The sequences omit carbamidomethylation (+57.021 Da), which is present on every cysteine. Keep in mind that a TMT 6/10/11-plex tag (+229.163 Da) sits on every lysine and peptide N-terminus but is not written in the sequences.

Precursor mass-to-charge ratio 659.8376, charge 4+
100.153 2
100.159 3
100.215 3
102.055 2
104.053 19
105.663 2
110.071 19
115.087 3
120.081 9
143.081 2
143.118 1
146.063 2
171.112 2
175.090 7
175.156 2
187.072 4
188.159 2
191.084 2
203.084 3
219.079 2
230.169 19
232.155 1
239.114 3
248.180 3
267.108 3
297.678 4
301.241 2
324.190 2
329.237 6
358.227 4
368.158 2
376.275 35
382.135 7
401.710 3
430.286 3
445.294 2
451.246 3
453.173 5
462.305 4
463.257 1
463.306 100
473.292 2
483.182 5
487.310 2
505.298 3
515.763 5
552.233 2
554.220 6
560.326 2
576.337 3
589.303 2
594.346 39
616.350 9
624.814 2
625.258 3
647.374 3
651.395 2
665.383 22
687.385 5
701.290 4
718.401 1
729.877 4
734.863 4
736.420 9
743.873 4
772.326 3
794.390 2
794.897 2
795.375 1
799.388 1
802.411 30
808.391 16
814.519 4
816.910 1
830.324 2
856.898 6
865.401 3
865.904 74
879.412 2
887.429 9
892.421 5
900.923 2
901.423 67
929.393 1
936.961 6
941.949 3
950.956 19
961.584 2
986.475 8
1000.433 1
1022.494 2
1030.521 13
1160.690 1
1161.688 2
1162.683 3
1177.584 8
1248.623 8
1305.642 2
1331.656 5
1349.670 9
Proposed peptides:
1) VTGEADVEFATHEDAVAAMSK 99%
Elemental formula: C108[13C]8H184N26[15N]2O39S; Precursor mass error: +0.3 ppm; Order not shown by the fragments: V7-E8
Fragment ions:
mz,ion
102.055,imm. E
104.053,imm. M
110.071,imm. H
115.087,int AA-CO
120.081,imm. F
143.081,int AA
143.118,int AV-CO
171.112,int AV
175.090,int AM-CO
187.072,int GE
191.084,int MS-CO
203.084,int AM
219.079,int MS
230.169,intact tag
232.155,y2++
239.114,int TH
267.108,int HE
297.678,y3++
301.241,a1
324.190,y4-H2O++
329.237,b1
368.158,int THE
376.275,y1
382.135,int HED
430.286,b2
445.294,y2-H2O
453.173,int HEDA
463.306,y2
483.182,int THED
487.310,b3
576.337,y3-H2O
594.346,y3
616.350,b4
647.374,y4-H2O
665.383,y4
687.385,b5
734.863,b12-H2O++
736.420,y5
743.873,b12++
794.897,y13-H2O++
799.388,b13-H2O++
802.411,b6
808.391,b13++
856.898,b14-H2O++
865.904,b14++
892.421,b15-H2O++
901.423,b15++
941.949,b16-H2O++
950.956,b16++
986.475,b17++
1030.521,b8
1177.584,b9
1248.623,b10
1331.656,b11-H2O
1349.670,b11

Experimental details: Species: Gallus gallus. Sample conditions: strain: specific-pathogen-free chicken; material: bursa of Fabricius; fraction: 5. Digestion of the proteins employed trypsin. Run on Q Exactive Plus, fragmented with HCD.